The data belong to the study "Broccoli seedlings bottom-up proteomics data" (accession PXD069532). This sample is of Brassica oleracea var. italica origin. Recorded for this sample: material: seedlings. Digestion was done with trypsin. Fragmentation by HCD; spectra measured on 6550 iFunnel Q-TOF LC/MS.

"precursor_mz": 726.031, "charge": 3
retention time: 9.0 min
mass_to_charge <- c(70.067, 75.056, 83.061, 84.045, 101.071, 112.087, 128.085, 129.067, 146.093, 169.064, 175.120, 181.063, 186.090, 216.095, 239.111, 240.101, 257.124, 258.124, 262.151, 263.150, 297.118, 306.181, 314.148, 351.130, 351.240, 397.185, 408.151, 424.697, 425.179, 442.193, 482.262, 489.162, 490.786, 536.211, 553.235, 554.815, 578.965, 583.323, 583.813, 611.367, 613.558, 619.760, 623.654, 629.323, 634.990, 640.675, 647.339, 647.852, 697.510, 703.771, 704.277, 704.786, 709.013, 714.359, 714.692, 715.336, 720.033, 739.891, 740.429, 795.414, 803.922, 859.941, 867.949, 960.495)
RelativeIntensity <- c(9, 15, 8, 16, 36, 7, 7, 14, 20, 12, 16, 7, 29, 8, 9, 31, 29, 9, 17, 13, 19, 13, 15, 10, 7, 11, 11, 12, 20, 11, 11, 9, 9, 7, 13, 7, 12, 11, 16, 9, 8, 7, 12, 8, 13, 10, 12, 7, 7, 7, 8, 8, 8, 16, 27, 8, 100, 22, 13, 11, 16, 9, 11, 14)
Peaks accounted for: y1 +R (175.120), y2 +S (262.151), y5 +HVI (611.367), y5++ (306.181), y8++ +QLQ (490.786), y9++ +Q (554.815), y10++ +G (583.323), y13++ +GQQ (739.891), y14++ +Q (803.922), y15++ +Q (867.949), y17++ +GQ (960.495), b2 +QQ (257.124), b3 +G (314.148), y14-NH3++ (795.414), b2-H2O (239.111), b2-NH3 (240.101), b3-NH3 (297.118), b4-NH3 (425.179), b5-NH3 (553.235), a1 (101.071), p-H2O+++ (720.033), immonium Q-NH3 (84.045), immonium R-NH3 (112.087)
Leading candidate: QQGQQQGQQGQQLQHVISR
Estimated confidence: 99%
PTMs: none
Intensity explained: 50%
Cleavages seen: 11 of 18
Precursor neutral mass: 2175.071 Da
Residues whose order the peaks leave open: G7-Q9, Q12-Q14, H15-I17